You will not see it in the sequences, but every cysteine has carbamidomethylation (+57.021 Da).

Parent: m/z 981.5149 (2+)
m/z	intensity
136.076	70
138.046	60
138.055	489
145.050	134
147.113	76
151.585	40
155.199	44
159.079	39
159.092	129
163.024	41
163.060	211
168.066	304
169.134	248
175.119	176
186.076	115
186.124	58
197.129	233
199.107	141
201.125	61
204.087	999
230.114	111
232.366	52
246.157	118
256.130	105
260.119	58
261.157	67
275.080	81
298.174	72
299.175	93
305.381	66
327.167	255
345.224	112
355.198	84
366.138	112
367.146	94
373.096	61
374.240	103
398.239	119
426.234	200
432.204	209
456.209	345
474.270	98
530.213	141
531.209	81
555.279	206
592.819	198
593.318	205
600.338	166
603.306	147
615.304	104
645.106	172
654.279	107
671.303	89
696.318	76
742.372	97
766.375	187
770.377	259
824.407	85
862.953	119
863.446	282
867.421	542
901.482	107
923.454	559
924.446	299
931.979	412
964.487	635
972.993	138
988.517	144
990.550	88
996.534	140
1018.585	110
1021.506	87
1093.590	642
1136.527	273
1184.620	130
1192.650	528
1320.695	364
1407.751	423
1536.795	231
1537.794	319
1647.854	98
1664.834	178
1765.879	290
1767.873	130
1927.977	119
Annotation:
- y1, 175.119
- y2, 246.157
- y3, 345.224
- y4, 474.270
- y5, 603.306
- y6, 766.375
- y7, 867.421
- y9, 1093.590
- y10, 1192.650
- y12, 1407.751
- y13, 1536.795
- y15, 1664.834
- y16, 1765.879
- y17++, 931.979
- b2, 197.129
- b3, 298.174
- b4, 355.198
- b5, 426.234
- b6, 555.279
- b8, 770.377
- y15-NH3++, 824.407
- a2, 169.134
- a5, 398.239
- a8, 742.372
- parent-NH3++, 972.993
- internal-PT, 199.107
- internal-TGA, 230.114
- internal-PTG, 256.130
- internal-PTGA, 327.167
- internal-PTGAE, 456.209
- imm. Y, 136.076
- y13 13C, 1537.794
ID: VPTGAESQVLLTYEEVAR (prob. 99%)
Theoretical neutral mass: 1961.0106 Da | Error: +2.4 ppm | Bond coverage: 15 of 17 | Taxon: Mus musculus

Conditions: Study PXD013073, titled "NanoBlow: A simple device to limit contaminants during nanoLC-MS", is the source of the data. organism=Mus musculus. Sample conditions: material: brain tryptic digest; dose: 100 ng peptide injected. enzyme=trypsin. Fragmentation: HCD; instrument: Q Exactive.